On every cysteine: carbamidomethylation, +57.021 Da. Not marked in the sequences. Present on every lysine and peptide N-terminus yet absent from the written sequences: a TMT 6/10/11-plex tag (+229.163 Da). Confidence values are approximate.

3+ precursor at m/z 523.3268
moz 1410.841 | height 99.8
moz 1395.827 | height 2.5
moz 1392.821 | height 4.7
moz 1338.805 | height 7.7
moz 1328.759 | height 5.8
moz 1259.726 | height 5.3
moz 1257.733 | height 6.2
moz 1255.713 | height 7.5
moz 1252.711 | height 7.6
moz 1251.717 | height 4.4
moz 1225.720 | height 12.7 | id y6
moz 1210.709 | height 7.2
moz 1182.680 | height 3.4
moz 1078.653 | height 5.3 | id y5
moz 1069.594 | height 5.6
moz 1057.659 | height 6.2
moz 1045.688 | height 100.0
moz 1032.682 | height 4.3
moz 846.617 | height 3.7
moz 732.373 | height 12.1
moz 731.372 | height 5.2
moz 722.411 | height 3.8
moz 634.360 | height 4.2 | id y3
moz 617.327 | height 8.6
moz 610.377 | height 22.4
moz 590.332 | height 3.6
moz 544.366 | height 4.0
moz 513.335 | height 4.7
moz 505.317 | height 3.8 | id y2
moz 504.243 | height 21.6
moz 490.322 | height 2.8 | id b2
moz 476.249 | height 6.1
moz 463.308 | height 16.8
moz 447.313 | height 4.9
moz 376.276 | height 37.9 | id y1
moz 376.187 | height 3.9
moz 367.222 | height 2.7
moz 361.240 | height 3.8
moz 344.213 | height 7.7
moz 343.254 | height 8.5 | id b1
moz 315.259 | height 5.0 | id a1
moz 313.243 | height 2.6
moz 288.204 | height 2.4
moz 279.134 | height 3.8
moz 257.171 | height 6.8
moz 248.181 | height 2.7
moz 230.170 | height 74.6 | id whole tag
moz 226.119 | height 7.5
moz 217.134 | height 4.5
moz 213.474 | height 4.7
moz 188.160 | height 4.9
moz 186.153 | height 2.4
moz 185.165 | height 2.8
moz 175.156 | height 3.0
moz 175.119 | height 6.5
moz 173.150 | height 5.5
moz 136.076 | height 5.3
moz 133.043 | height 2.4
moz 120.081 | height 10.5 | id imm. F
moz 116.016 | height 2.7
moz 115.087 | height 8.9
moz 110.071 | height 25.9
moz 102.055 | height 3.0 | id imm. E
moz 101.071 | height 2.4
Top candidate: LFSKEEK (confidence 90%)
Modifications: only the fixed ones
Formula: C64[13C]12H125N12[15N]3O19
Calculated monoisotopic mass: 1566.9590 Da
Error: -0.3 ppm
Intensity explained: 24%
Bond coverage: 5 of 6
Organism: Homo sapiens
Measured neutral mass: 1566.959 Da

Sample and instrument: The sample analysed here came from Homo sapiens. Sample details: material: esophageal biopsy; multiplexed: Barrett's esophagus, paired adjacent normal and non-Barrett's control biopsies. The protease used was trypsin. Instrument: Q Exactive HF-X. The peak lists were processed by MaxQuant, which moves fragments of known charge to their 1+ m/z.